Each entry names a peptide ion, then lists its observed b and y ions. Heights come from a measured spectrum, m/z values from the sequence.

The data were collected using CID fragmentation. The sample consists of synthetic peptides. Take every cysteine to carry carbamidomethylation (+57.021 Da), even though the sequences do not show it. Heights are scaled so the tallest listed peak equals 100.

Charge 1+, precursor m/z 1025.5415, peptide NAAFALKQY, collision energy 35
[844.47 100] = b8, [588.31 36] = b6, [438.23 14] = y3, [475.23 14] = b5, [716.41 12] = b7
[769.42 11] = y6, [551.32 10] = y4, [840.46 8] = y7, [622.36 7] = y5, [404.19 3] = b4
[911.50 2] = y8, [310.14 1] = y2

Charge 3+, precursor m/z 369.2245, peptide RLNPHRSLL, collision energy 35
[488.32 100] = y4, [332.22 68] = y3, [384.24 38] = b3, [361.72 25] = y6^2, [431.24 16] = b7^2
[387.73 11] = b6^2, [625.38 10] = y5, [313.19 8] = y5^2, [132.10 7] = y1, [481.29 6] = b4
[270.19 4] = b2, [309.68 4] = b5^2, [722.43 3] = y6, [245.19 2] = y2

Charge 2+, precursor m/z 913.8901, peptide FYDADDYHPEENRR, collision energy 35
[550.77 100] = y8^2, [608.28 70] = y9^2, [701.31 70] = y11^2, [800.40 17] = y6, [1027.38 15] = b8
[1100.52 9] = y8, [758.82 7] = y12^2, [1382.52 7] = b11, [574.31 6] = y4, [1253.47 6] = b10
[445.26 5] = y3, [1652.66 5] = b13, [469.23 4] = y7^2, [727.26 4] = b6, [665.79 3] = y10^2
[426.17 2] = b3, [627.24 2] = b10^2, [703.35 2] = y5, [890.32 2] = b7, [937.46 2] = y7
[514.19 1] = b8^2, [612.23 1] = b5, [840.36 1] = y13^2

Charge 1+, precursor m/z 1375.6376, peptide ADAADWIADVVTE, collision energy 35
[1127.54 100] = b11, [1028.47 92] = b10, [1228.58 27] = b12, [929.40 17] = b9, [743.34 16] = b7
[814.37 9] = b8, [932.47 5] = y8, [630.25 3] = b6, [444.17 1] = b5, [1189.57 1] = y11

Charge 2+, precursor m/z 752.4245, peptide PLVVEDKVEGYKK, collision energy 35
[679.37 100] = b12^2, [647.36 94] = y11^2, [851.50 67] = y7, [1194.64 67] = y10, [1095.57 61] = y9
[723.40 50] = y6, [1009.56 50] = b9, [1229.64 50] = b11, [653.35 44] = b6, [966.53 44] = y8
[310.21 39] = b3, [624.34 39] = y5, [703.90 39] = y12^2, [495.29 33] = y4, [1293.70 28] = y11
[1357.74 22] = b12, [438.27 17] = y3, [538.32 17] = b5, [597.82 17] = y10^2, [781.45 17] = b7
[880.51 17] = b8, [409.28 11] = b4, [426.25 11] = y7^2, [1066.58 11] = b10

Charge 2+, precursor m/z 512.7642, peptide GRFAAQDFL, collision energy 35
[447.22 100] = b8^2, [503.27 26] = b5, [893.43 15] = b8, [631.33 14] = b6, [746.36 11] = b7
[484.25 10] = y8^2, [279.17 6] = y2, [394.20 4] = y3, [432.24 4] = b4, [373.68 3] = b7^2
[593.29 3] = y5, [522.26 2] = y4, [811.40 2] = y7, [214.13 1] = b2

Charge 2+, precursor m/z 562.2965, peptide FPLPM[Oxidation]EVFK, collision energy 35
[766.38 100] = y6, [879.46 33] = y7, [440.24 24] = y7^2, [245.13 18] = b2, [358.21 16] = b3
[383.69 11] = y6^2, [977.48 8] = b8, [830.41 5] = b7, [393.25 4] = y3, [731.34 4] = b6
[976.52 4] = y8, [294.18 3] = y2, [669.33 2] = y5, [522.29 1] = y4

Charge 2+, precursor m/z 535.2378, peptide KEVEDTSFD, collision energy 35
[936.43 100] = b8, [789.36 86] = b7, [469.19 57] = y4, [468.72 45] = b8^2, [281.11 40] = y2
[702.33 36] = b6, [486.26 33] = b4, [601.28 28] = b5, [584.22 23] = y5, [357.21 20] = b3
[713.26 19] = y6, [368.15 16] = y3, [812.33 8] = y7, [941.37 5] = y8, [258.14 4] = b2
[395.18 4] = b7^2

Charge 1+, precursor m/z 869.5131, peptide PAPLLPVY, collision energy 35
[492.32 100] = b5, [701.42 44] = y6, [688.44 32] = b7, [379.23 20] = b4, [378.20 15] = y3
[491.29 8] = y4, [589.37 4] = b6, [266.15 2] = b3